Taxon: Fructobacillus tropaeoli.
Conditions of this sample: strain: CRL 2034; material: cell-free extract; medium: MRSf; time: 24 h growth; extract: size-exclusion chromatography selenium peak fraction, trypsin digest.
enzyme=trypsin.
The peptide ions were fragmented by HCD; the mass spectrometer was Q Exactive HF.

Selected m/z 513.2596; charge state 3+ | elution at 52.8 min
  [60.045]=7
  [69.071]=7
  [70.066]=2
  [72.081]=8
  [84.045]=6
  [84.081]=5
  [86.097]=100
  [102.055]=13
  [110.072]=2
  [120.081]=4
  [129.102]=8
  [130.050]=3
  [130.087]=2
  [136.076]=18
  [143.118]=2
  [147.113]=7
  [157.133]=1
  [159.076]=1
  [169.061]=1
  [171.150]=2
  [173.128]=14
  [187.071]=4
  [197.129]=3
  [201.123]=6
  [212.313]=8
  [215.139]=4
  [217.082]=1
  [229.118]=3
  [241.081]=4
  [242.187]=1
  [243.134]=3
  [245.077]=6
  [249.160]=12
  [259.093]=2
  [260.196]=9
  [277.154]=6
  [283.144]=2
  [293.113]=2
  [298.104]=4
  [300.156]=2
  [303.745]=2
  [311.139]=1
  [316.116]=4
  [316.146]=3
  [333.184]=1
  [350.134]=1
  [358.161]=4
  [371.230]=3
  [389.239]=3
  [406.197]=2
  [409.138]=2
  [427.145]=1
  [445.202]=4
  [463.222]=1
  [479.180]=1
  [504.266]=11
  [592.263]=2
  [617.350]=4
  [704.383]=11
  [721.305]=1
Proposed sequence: YLEGEEISIDELK, very strong, 99%
PTMs: none
Molecular formula: C68H108N14O26
Theoretical neutral mass: 1536.7559 Da
Precursor error: +0.7 ppm
Explained intensity: 82%
Cleavages seen: 11 of 12
Source protein: Elongation factor G (fusA, A0A3F3HA15)
Protein positions: 239-251
Stretches of unproven order: Y1-L2
Fragment matches: y1 147.113, y2 260.196, y3 389.239, y4 504.266, y5 617.350, y6 704.383, b2 277.154, b3 406.197, b4 463.222, b5 592.263, b6 721.305, y1-H2O 129.102, y1-NH3 130.087, y2-H2O 242.187, y3-H2O 371.230, a2 249.160, int EG-CO 159.076, int EG-H2O 169.061, int IS-CO 173.128, int EG 187.071, int IS 201.123, int LE-CO 215.139, int DE-CO 217.082, int ID 229.118, int EE-H2O 241.081, int LE 243.134, int DE 245.077, int EE 259.093, int EGE-H2O 298.104, int LEG 300.156, int EGE 316.116, int IDE 358.161, S immonium 60.045, E-H2O immonium 84.045, K-NH3 immonium 84.081, L/I immonium 86.097, E immonium 102.055, Y immonium 136.076